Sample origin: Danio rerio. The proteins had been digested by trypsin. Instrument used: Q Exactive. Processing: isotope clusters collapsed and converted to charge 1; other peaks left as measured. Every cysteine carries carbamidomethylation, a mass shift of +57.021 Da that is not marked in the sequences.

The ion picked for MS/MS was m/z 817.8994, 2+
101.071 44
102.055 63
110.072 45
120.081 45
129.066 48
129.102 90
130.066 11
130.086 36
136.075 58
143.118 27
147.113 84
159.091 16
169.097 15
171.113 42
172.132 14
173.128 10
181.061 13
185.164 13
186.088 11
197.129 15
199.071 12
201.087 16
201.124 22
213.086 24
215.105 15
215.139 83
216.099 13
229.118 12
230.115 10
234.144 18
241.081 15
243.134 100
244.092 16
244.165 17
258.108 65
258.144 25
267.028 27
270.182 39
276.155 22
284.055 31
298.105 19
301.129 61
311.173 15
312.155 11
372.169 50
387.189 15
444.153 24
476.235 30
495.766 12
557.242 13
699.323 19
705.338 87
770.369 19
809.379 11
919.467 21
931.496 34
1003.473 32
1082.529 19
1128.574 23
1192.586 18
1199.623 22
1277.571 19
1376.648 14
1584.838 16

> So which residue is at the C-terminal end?
K, lysine.

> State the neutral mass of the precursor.
The neutral mass is 1633.784 Da, from (m/z − 1.00728) × 2.

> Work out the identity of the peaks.
147.113 y1, 276.155 y2, 476.235 y4, 705.338 y6, 1192.586 y10, 243.134 b2, 129.102 y1-H2O, 130.086 y1-NH3, 258.144 y2-H2O, 387.189 y3-H2O, 1199.623 y11-CH4SO, 215.139 a2, 809.379 prec-NH3++, 101.071 imm Q, 102.055 imm E

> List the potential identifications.
1) LEEANM(ox)LLTQAEEK (99%)

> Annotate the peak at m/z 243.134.
Identity of m/z 243.134: b2 - the first 2 residues (LE), charge 1+.

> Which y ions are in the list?
y1, y2, y4, y6 and y10.

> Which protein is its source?
Beta-taxilin isoform X1 (txlnba, A0AC58I5Y7), residues 267 to 280.